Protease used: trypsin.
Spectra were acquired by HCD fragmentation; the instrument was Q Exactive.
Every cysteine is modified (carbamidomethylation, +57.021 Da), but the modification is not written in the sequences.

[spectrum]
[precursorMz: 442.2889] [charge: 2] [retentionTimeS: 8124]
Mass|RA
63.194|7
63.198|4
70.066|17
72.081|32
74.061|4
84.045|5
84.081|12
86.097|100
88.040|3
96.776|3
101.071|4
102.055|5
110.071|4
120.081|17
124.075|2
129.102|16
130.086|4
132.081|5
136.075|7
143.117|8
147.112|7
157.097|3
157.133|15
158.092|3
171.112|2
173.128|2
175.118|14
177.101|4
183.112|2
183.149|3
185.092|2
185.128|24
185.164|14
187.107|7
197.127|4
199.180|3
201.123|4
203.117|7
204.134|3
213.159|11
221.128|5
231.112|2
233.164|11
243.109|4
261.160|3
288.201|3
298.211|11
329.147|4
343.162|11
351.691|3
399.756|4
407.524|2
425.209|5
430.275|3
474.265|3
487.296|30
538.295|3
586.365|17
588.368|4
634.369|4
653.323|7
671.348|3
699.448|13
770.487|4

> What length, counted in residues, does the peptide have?
A total of 9 residues.

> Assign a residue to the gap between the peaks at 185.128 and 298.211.
Delta = 113.083; match: leucine or isoleucine (L/I) (residue mass 113.084).

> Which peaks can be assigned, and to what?
86.097 → Imm-L/I
72.081 → Imm-V
487.296 → y5
185.128 → b2
586.365 → y6
129.102 → internal-VG-28
157.133 → a2
185.164 → internal-LV-28
175.118 → y1
699.448 → y7
213.159 → internal-LV
298.211 → b3
770.487 → y8
430.275 → y4
157.097 → internal-VG
158.092 → y1-17

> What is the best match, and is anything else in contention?
LALVGGVVR (confidence 99%)

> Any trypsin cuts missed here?
Missed sites: 0.

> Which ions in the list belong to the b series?
b2 and b3.